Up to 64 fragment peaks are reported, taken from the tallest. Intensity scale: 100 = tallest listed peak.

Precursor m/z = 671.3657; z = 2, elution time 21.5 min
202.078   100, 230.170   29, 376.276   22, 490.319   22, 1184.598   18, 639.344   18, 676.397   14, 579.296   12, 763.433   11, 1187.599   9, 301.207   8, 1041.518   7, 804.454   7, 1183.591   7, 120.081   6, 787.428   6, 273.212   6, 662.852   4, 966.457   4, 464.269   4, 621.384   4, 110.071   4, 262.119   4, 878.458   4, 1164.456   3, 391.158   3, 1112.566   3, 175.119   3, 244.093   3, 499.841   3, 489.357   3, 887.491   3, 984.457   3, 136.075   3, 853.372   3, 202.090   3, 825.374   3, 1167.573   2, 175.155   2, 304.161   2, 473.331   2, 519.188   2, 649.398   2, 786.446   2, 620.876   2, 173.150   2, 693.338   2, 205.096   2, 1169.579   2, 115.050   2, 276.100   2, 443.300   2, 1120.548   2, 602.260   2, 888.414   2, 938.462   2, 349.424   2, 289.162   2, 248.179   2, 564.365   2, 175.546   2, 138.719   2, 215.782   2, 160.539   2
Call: [TMT6plex]-AYDNC[Carbamidomethyl]IK[TMT6plex] (near certain, 99%)
Modified residues: a TMT 6/10/11-plex tag on the N-terminus, carbamidomethylation on C5 and a TMT 6/10/11-plex tag on K7
Chemical formula: C53[13C]8H98N12[15N]2O17S
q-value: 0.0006
Measured neutral mass: 1340.717 Da
Residues whose order the peaks leave open: none
Peak assignments: immonium Y 136.075, whole tag 230.170, a1 273.212, b1 301.207, y1 376.276, b2 464.269, y2 489.357, b3 579.296, y3 649.398, precursor-NH3++ 662.852, b4 693.338, y4 763.433, a5 825.374, b5 853.372, y5 878.458, a6 938.462, b6 966.457, y6 1041.518

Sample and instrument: Organism of origin: Chryseobacterium sp. P567. Experimental condition: strain: WX1; material: cells; time: 24 h; medium: doxycycline degradation medium. The proteins were cleaved with trypsin. Acquired on Orbitrap Exploris 480 with HCD.